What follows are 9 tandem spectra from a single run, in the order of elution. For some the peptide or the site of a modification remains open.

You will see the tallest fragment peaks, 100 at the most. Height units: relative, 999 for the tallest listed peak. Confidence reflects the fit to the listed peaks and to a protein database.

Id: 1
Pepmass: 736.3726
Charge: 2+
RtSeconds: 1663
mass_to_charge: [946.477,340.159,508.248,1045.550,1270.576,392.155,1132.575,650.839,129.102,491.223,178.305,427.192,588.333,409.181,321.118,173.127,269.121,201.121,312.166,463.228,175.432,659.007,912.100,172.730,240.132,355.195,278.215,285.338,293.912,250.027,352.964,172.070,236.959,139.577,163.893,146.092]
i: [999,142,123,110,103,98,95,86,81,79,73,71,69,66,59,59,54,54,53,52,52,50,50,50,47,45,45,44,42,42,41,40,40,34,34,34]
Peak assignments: y6 = 588.333, y10 = 946.477, y11 +V = 1045.550, y12 +S = 1132.575, y14++ +PA = 650.839, b2 +[Carbamidomethyl]-GG = 172.070, b3 +P = 269.121, b4 +A = 340.159, b5 +S = 427.192, y1-H2O = 129.102, b5-H2O = 409.181, b6-H2O = 508.248, a4 = 312.166, internal PASV = 355.195
Suggested sequence: [Carbamidomethyl]-GGPASVPSSSPGTSVK
Confidence: 0.40
Other candidates: none

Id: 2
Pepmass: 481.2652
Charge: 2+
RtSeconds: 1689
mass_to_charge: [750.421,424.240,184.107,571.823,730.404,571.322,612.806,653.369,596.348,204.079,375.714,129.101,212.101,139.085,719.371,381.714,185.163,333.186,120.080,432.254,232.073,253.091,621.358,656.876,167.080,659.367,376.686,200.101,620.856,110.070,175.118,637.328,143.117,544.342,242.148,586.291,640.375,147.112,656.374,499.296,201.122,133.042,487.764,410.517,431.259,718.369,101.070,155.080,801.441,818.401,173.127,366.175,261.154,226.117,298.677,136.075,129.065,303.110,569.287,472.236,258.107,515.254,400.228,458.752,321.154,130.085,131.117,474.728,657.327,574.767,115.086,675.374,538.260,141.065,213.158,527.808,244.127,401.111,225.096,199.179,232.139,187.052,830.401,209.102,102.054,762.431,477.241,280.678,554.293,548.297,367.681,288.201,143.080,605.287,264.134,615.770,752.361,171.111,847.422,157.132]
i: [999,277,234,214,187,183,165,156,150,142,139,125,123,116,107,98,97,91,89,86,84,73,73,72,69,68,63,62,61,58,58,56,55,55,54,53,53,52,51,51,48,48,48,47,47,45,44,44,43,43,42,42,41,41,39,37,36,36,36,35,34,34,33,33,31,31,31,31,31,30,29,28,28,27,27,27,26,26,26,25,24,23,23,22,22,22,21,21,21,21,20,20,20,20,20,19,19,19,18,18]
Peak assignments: y1 +R = 175.118, y2 +L = 288.201, y5 +PGG = 499.296, y6 +P = 596.348, y6++ = 298.677, y7 +G = 653.369, y8 +P = 750.421, y8++ = 375.714, y9++ +P = 424.240, b2 +[Carbamidomethyl]-GP = 212.101, b4 +PG = 366.175, a2 = 184.107
Suggested sequence: [Carbamidomethyl]-GPPGPPGGLR
Confidence: 0.85
Other candidates: none

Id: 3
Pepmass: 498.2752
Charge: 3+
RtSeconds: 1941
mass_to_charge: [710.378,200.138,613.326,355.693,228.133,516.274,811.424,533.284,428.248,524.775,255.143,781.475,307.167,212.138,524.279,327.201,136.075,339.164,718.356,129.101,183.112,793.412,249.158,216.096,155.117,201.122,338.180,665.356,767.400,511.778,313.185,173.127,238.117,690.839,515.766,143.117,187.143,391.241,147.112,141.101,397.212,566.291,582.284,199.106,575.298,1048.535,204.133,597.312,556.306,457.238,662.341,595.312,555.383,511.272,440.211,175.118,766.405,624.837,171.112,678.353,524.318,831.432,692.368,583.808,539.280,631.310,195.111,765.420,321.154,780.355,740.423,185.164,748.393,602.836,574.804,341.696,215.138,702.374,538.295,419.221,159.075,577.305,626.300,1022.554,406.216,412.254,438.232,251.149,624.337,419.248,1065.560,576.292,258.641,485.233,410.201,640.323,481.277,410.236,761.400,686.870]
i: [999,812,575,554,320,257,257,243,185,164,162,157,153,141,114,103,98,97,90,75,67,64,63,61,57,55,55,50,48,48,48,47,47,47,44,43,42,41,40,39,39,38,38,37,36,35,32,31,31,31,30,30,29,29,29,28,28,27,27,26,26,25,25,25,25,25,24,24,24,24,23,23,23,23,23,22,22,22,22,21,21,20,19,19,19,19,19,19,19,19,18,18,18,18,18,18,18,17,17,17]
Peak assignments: y1 +K = 147.112, y2 +G = 204.133, y4 +SQ = 419.221, y5 +P = 516.274, y5++ = 258.641, y6 +P = 613.326, y6++ = 307.167, y7 +P = 710.378, y7++ = 355.693, y8 +T = 811.424, y8++ = 406.216, y10 +PR[Deamidated] = 1065.560, y10++ = 533.284, y11++ +T = 583.808, b2 +NI = 228.133, b3 +V = 327.201, b4 +T = 428.248, b6++ +PR[Deamidated] = 341.696, y1-H2O = 129.101, y6-H2O = 595.312, y7-H2O = 692.368, y8-H2O = 793.412, y8-H2O++ = 397.212, y10-NH3 = 1048.535, y10-H2O++ = 524.279, y10-NH3++ = 524.775, y11-H2O++ = 574.804, y11-NH3++ = 575.298, y12-H2O++ = 624.337, b4-H2O = 410.236, b6-NH3 = 665.356, b7-H2O = 765.420, b7-NH3 = 766.405, a2 = 200.138, internal TP-CO = 171.112, internal VT-CO = 173.127, internal VT-H2O = 183.112, internal PP = 195.111, internal TP = 199.106, internal VT = 201.122, internal SQ = 216.096, internal PR[Deamidated] = 255.143, internal PPSQ = 410.201, internal TPR[Deamidated]T = 457.238, y12-H2O++ M+1 = 624.837
Suggested sequence: NIVTPR[Deamidated]TPPPSQGK
Confidence: 0.90
Other candidates: none

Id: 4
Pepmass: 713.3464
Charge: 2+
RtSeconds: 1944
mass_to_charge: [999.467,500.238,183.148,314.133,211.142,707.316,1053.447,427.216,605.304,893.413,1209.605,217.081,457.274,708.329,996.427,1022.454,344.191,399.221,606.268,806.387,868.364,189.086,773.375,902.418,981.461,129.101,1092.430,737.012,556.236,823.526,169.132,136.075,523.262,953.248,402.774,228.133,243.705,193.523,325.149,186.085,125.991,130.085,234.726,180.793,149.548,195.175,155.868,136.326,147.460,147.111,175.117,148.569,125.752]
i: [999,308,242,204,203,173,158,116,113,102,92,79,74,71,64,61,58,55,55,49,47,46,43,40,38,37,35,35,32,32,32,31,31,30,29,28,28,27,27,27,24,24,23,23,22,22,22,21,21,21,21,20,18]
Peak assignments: none made
Suggested sequence: no confident match

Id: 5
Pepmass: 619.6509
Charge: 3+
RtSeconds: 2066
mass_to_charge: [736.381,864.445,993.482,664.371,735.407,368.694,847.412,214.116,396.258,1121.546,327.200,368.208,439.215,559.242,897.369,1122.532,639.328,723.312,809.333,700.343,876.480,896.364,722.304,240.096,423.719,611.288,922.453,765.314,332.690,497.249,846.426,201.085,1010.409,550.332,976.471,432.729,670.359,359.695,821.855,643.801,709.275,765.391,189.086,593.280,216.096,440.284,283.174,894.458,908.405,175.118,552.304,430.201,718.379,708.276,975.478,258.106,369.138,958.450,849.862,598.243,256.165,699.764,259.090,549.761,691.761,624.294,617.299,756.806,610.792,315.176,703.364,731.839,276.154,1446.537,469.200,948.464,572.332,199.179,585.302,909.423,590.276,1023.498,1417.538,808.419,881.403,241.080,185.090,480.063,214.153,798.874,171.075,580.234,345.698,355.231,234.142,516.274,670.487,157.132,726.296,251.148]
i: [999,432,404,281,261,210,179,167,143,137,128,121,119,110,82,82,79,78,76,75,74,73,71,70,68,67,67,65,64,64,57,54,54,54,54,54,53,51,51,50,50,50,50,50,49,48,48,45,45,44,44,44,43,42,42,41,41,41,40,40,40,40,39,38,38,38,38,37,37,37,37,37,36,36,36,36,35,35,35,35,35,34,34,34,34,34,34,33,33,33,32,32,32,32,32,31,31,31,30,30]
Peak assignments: y2 +EK = 276.154, y3 +Y = 439.215, y5 +SL = 639.328, y6 +P = 736.381, y6++ = 368.694, b2 +[Carbamidomethyl]-KP = 283.174, b3 +L = 396.258, b5 +PG = 550.332, b6 +N = 664.371, b6++ = 332.690, b7 +A = 735.407, b7++ = 368.208, b8 +E = 864.445, b8++ = 432.729, b9++ +E = 497.249, b10 +Q = 1121.546, y7-H2O = 846.426, y7-NH3 = 847.412, b7-NH3 = 718.379, b7-NH3++ = 359.695, b8-H2O++ = 423.719, b9-H2O = 975.478, b9-NH3 = 976.471, internal PS = 185.090, internal AE = 201.085, internal EQ-H2O = 240.096, internal EE-H2O = 241.080, internal EQ = 258.106, internal EE = 259.090, internal PGNAE = 469.200, internal PSLYE = 590.276, internal PGNAEE = 598.243
Suggested sequence: [Carbamidomethyl]-KPLPGNAEEQPSLYEK
Confidence: 0.70
Other candidates: none

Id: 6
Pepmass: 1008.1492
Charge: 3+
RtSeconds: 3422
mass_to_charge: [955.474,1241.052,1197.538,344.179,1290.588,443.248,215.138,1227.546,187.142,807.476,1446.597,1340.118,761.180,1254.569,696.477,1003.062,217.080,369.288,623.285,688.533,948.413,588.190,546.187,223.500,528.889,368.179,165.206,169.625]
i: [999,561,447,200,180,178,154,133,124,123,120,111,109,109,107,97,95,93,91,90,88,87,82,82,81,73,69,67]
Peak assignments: y10 = 1227.546, y17++ = 948.413, y22++ = 1197.538, y23++ +S = 1241.052, y24++ +V = 1290.588, y25++ +V = 1340.118, b2 +TL = 215.138, b3 +E = 344.179, b4 +V = 443.248, a2 = 187.142, internal TD = 217.080
Suggested sequence: TLEVVSPSQSVTGSAGH[Carbamidomethyl]TPYYQSPTDEK
Confidence: 0.35
Other candidates: none

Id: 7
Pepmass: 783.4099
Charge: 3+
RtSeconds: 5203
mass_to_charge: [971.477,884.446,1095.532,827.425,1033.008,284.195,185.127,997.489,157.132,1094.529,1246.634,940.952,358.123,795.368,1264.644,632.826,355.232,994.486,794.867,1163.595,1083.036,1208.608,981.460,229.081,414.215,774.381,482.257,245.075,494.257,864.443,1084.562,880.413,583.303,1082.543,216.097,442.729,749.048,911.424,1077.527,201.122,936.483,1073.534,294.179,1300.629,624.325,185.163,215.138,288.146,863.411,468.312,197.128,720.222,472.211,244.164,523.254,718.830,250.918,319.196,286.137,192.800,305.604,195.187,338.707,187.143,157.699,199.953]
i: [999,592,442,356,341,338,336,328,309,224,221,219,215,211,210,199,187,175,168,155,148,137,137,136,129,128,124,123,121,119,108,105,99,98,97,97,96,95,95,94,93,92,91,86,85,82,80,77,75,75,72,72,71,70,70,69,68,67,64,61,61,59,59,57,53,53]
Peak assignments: y3 +TAK = 319.196, y4 +Y = 482.257, y5 +T = 583.303, y7 +PF = 827.425, y7++ = 414.215, y8 +G = 884.446, y8++ = 442.729, y9 +S = 971.477, y10 +L = 1084.562, y12 +DT = 1300.629, y17++ = 940.952, y18++ +I = 997.489, y19++ +A = 1033.008, y20++ +V = 1082.543, b2 +AL = 185.127, b3 +V = 284.195, b4 +A = 355.232, b5 +I = 468.312, b11 = 1163.595, b12 +T = 1264.644, b12++ = 632.826, y2-NH3 = 201.122, y20-H2O++ = 1073.534, b12-H2O = 1246.634, a2 = 157.132, internal TL-CO = 187.143, internal TL-H2O = 197.128, internal TL = 215.138, y20++ M+1 = 1083.036
Suggested sequence: ALVAIGTH[Carbamidomethyl]DLDTLSGPFTYTAK
Confidence: 0.55
Other candidates: ALVAIGTHD[Carbamidomethyl]LDTLSGPFTYTAK (confidence 0.15)
The site of the modification is ambiguous.

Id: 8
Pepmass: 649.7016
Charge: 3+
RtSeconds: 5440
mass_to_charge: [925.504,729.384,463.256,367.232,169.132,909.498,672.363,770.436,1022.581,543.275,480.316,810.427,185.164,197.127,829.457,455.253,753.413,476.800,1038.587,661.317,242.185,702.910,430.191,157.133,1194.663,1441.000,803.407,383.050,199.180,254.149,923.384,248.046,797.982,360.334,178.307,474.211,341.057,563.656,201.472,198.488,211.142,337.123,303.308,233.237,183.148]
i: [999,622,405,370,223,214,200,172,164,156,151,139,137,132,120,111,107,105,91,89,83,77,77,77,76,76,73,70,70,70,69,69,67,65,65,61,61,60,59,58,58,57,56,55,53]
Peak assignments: y6 = 672.363, y7 +G = 729.384, y9 +PV = 925.504, y9++ = 463.256, y10 +I = 1038.587, y13++ +PIK[Formyl] = 702.910, b6 = 543.275, b8 +PI = 753.413, b9 +K[Formyl] = 909.498, b9++ = 455.253, b10 +I = 1022.581, a2 = 185.164, internal PV-CO = 169.132, internal PI-CO = 183.148, internal PV = 197.127, internal PI = 211.142, internal PVG = 254.149, internal PIK[Formyl] = 367.232, internal PIK[Formyl]I = 480.316
Suggested sequence: VLDSGAPIK[Formyl]IPVGPETLGR
Confidence: 0.40
Other candidates: none

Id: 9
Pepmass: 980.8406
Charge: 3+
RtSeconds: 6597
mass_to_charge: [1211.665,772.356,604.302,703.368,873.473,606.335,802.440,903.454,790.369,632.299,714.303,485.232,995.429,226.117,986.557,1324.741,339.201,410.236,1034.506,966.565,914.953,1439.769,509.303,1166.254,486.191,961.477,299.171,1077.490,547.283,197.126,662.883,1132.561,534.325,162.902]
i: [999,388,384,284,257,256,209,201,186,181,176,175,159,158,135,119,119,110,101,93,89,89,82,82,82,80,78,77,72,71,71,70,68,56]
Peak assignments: y6 = 547.283, y7 +G = 604.302, y8 +V = 703.368, y9 +V = 802.440, y10 +A = 873.473, y11 +I = 986.557, y13 +PQ = 1211.665, y13++ = 606.335, y14 +L = 1324.741, y14++ = 662.883, y15 +D = 1439.769, b2 +[Carbamidomethyl]-LQ = 299.171, b4 +DA = 485.232, b5 +F = 632.299, b7 +SA = 790.369, b8 +I = 903.454, b7-H2O = 772.356, internal PQ = 226.117, internal LPQ = 339.201, internal PQIA = 410.236, internal PQIAV = 509.303
Suggested sequence: [Carbamidomethyl]-LQDAFSAIGQNADLDLPQIAVVGGQSAGK
Confidence: 0.75
Other candidates: none

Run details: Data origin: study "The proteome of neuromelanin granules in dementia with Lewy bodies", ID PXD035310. The sample was prepared from Homo sapiens. Exploratory study of the proteome of neuromelanin granules and the surrounding substantia nigra tissue, isolated by laser microdissection from post-mortem brains of dementia with Lewy bodies cases and healthy controls. Global label-free data-dependent proteomics was validated by targeted parallel reaction monitoring. Enzymatic digestion was performed using trypsin. Data were collected with HCD fragmentation on Orbitrap Fusion Lumos.